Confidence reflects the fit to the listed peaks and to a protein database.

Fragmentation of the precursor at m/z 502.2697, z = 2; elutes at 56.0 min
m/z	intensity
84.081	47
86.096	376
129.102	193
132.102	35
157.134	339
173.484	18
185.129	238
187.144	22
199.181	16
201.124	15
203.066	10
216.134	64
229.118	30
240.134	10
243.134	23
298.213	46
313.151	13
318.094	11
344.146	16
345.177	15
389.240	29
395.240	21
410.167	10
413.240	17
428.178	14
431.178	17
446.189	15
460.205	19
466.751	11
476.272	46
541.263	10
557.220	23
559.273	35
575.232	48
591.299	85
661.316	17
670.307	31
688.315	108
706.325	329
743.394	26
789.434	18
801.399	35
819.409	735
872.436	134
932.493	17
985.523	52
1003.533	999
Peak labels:
132.102  y(1) +L
389.240  y(3) +KE
476.272  y(4) +S
591.299  y(5) +D
706.325  y(6) +D
819.409  y(7) +L
932.493  y(8) +L
466.751  y(8)++
185.129  b(2) +AL
298.213  b(3) +L
413.240  b(4) +D
743.394  b(7) +DSK
872.436  b(8) +E
243.134  y(2)-H2O
688.315  y(6)-H2O
801.399  y(7)-H2O
157.134  a(2)
1003.533  prec
201.124  internal LD-CO
203.066  internal DS
216.134  internal SK
229.118  internal LD
318.094  internal DDS
344.146  internal LDD
345.177  internal SKE
431.178  internal LDDS
446.189  internal DDSK
460.205  internal DSKE
84.081  immonium K-NH3
86.096  immonium L/I
Candidate: ALLDDSKEL (0.99)
Backbone bonds with an ion: 8 of 8
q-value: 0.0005
From protein: Ubiquitin thioesterase OTUB1 (OTUB1, Q96FW1)
Measured neutral mass: 1002.525 Da

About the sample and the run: Material from Homo sapiens was analysed. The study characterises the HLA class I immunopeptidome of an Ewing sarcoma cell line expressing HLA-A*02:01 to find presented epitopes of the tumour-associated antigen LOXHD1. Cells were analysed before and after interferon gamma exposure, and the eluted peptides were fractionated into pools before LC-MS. Sample details: run type: fraction series; strain: SK-N-MC expressing HLA-A*02:01; material: cells; health: Ewing sarcoma; treatment: untreated; extract: HLA class I peptides (bb7.2 immunoprecipitation); fraction: 8. No protease digestion was performed before the peptides were measured. Instrument used: Orbitrap Fusion.